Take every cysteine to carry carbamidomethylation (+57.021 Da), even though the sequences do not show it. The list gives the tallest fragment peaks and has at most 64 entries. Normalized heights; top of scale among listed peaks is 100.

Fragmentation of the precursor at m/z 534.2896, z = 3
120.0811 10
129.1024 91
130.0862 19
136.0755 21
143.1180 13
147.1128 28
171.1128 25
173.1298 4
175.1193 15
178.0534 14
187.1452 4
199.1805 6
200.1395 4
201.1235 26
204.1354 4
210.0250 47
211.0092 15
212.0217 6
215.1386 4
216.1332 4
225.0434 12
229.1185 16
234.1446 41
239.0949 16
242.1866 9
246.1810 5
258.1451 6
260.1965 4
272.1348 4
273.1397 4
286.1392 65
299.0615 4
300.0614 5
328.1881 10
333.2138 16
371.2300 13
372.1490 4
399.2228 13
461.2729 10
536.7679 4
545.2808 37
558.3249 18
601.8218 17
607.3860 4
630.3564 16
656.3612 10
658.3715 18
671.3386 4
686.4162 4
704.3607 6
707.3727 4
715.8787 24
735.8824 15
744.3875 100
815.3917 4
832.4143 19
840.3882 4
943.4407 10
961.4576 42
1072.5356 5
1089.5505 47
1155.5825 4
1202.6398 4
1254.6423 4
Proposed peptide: IGDLIKEQNEQVSK
Certainty: 99%
Elemental formula: C68H117N19O25
Calculated mass: 1599.8468 Da
Precursor error: +0.1 ppm
Share of listed intensity explained: 73%
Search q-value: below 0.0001
Protein: Tiggrin (Tig, Q9VMD9)
Position in protein: 547-560
Protein's organism: Drosophila melanogaster
Measured neutral mass: 1599.847 Da
Order not shown by the fragments: N9-E10
Peak identities: 744.3875 y13^2; 129.1024 y1-H2O; 286.1392 b3; 1089.5505 y9; 961.4576 y8; 234.1446 y2; 545.2808 y9^2; 147.1128 y1; 201.1235 int DL-CO; 171.1128 b2; 715.8787 y12^2; 832.4143 y7; 130.0862 y1-NH3; 658.3715 y11^2; 601.8218 y10^2; 333.2138 y3; 229.1185 int DL; 735.8824 y13-NH3^2; 371.2300 a4; 399.2228 b4; 143.1180 a2; 943.4407 y8-H2O; 461.2729 y4; 242.1866 int IK; 258.1451 a3; 704.3607 y6; 1072.5356 y9-NH3; 1202.6398 y10; 707.3727 y12-NH3^2; 372.1490 int EQN; 536.7679 y9-NH3^2; 216.1332 y2-H2O; 815.3917 y7-NH3

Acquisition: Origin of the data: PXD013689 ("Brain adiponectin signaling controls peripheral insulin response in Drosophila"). Origin (species): Drosophila melanogaster. Conditions of this sample: material: whole larvae lysate; extract: anti-Myc immunoprecipitation. Digest: trypsin. Run on Q Exactive.